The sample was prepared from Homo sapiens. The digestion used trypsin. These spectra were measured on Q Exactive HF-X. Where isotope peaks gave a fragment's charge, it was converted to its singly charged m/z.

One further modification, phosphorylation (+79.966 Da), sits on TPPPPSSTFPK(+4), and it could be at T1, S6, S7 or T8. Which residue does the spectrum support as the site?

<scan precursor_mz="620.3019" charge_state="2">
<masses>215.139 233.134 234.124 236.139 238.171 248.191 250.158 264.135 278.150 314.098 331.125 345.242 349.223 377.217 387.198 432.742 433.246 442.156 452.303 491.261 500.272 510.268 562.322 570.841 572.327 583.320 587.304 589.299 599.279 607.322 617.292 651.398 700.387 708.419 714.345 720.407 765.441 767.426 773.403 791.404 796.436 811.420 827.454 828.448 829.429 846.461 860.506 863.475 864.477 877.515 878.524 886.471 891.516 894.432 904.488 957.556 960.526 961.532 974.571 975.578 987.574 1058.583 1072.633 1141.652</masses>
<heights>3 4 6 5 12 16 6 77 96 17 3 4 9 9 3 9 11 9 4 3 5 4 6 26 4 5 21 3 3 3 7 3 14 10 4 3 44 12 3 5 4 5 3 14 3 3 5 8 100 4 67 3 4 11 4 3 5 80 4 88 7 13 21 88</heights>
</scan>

T1 bears the modification, and the peptide is T(ph)PPPPSSTFPK(+4). When tested against y8 at 864.477, y9 at 961.532 and y10 at 1058.583, the placement at T1 holds and the placement at S6 does not. Localization to T1 is in line with y8 at 864.477, y9 at 961.532 and y10 at 1058.583; localization to S7 is not. With the modification on T1 there is a fit to y8 at 864.477, y9 at 961.532 and y10 at 1058.583; with it on T8 there is not.

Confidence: very high, 99%
Ions assigned:
mz,ion
248.191,y2
278.150,b3-H3PO4
432.742,y8²⁺
617.292,internal PPSSTF
767.426,y7
846.461,y8-H2O
864.477,y8
894.432,b9-H3PO4
961.532,y9
1058.583,y10